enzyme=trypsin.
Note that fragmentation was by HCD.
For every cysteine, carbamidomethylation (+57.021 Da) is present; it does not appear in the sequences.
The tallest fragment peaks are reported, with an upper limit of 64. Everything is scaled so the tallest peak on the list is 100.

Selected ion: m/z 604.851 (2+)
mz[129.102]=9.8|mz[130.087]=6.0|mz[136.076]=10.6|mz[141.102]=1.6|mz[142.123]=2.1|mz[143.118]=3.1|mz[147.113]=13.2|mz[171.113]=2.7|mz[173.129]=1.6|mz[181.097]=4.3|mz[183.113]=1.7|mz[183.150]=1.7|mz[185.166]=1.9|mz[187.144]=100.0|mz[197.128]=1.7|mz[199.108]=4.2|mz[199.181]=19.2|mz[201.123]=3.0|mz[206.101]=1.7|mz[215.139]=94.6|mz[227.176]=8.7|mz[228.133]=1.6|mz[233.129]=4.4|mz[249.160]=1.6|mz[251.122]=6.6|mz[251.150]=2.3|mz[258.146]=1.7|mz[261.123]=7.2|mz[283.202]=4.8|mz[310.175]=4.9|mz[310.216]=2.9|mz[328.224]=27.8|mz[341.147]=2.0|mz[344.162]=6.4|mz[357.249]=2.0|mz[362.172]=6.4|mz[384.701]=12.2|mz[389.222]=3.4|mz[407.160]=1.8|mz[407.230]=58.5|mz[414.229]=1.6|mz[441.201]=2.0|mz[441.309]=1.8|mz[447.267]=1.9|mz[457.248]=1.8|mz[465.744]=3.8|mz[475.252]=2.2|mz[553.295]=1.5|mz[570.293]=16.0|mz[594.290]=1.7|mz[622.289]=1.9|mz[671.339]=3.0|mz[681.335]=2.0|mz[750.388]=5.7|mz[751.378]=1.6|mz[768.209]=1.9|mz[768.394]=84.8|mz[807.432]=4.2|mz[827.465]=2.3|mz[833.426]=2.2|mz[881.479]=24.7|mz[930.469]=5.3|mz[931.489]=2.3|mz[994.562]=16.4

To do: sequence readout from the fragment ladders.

Since the precursor at m/z 604.851 has charge 2+, its neutral mass is 1207.687 Da.

Reading the y ions from the C-terminus, with water plus a proton (19.018) as the start:
y1 147.113: +128.095 = K
y2 310.175: +163.062 = Y
y3 407.230: +97.055 = P
y4 570.293: +163.063 = Y
y5 671.339: +101.046 = T
y6 768.394: +97.055 = P
y7 881.479: +113.085 = L/I
y8 994.562: +113.083 = L/I
Whole peptide (MH+) minus the last y ion: 214.13 = tentatively L/I + T, order unknown

b series, reading in from the N-terminus, initial value a proton (1.007):
b2 215.139: +214.132 = tentatively L/I + T, order unknown
b3 328.224: +113.085 = L/I
b4 441.309: +113.085 = L/I

From these steps alone: {214.132}LLPTYPYK. Any L could be I.

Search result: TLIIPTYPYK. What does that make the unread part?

Gap 214.132 -> TL (214.132)
Peptide mass: 1207.685 Da (calculated).

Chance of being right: 99%
Matched peaks: 187.144 a_2; 215.139 b_2; 768.394 y_6; 407.230 y_3; 328.224 b_3; 881.479 y_7; 199.181 internal-LI-CO; 994.562 y_8; 570.293 y_4; 147.113 y_1; 384.701 y_6++; 136.076 immonium Y; 129.102 y_1-H2O; 227.176 internal-LI; 261.123 internal-YP; 344.162 internal-PTY-H2O; 362.172 internal-PTY; 130.087 y_1-NH3; 750.388 y_6-H2O; 310.175 y_2; 233.129 internal-YP-CO; 181.097 internal-PT-H2O; 199.108 internal-PT; 389.222 y_3-H2O; 671.339 y_5; 310.216 b_3-H2O; 171.113 internal-PT-CO; 475.252 internal-IPTY; 622.289 internal-PTYPY; 441.309 b_4; 197.128 b_2-H2O